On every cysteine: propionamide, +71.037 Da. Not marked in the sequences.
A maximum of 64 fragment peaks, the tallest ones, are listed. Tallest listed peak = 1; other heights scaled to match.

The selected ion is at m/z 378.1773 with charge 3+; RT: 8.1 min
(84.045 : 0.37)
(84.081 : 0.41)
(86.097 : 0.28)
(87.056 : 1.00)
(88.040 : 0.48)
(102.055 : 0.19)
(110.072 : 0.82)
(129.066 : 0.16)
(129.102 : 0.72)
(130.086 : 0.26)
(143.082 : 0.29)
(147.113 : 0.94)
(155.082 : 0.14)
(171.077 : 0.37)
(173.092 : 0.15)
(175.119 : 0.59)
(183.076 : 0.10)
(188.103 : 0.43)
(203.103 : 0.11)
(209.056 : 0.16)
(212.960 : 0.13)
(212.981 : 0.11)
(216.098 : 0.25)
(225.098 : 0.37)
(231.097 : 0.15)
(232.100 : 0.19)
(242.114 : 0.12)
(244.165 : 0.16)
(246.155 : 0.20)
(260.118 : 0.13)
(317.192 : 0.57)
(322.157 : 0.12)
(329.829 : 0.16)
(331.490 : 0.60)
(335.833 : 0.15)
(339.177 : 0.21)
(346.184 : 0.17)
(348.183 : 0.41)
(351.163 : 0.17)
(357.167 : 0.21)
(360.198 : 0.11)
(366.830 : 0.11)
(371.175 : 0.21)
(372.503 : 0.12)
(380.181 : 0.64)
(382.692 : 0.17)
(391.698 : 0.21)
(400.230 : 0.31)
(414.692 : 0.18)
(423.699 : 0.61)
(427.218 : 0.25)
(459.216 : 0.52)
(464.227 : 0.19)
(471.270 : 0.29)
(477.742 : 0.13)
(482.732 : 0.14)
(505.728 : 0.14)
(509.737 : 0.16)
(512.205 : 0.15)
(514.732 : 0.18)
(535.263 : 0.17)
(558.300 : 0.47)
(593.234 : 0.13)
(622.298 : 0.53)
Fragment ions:
y1 +R	175.119
y2 +A	246.155
y3 +A	317.192
y4 +M(ox)	464.227
y5 +A	535.263
y6 +S	622.298
y7++ +H	380.181
y8++ +S	423.699
y9++ +A	459.216
y10++ +T	509.737
b2 +NT	216.098
y4-CH4SO	400.230
y6-CH4SO	558.300
y7-CH4SO++	348.183
y7-H2O++	371.175
y8-CH4SO++	391.698
y8-H2O++	414.692
y9-CH4SO++	427.218
y10-CH4SO++	477.742
a1	87.056
a2	188.103
prec-NH3+++	372.503
immonium H	110.072
Leading candidate: NTASHSAM(ox)AAR
Match probability: 99%
Mods: oxidation on M8
Formula: C43H73N17O17S
Mass error: +0.9 ppm
Share of listed intensity explained: 48%
Cleavages seen: 10 of 10
Source protein: Solute carrier family 12 member 7 (SLC12A7, A0AAA9SNA1)
Position in protein: 1027-1037
Organism: Bos taurus
Measured neutral mass: 1131.510 Da
Order not shown by the fragments: none

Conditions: The biological material was derived from Bos taurus. Conditions of this sample: strain: German Holstein; material: kidney cortex and medulla; medium: total mixed ration, 15% crude protein. Proteins were proteolysed with trypsin. The data come from Q Exactive HF.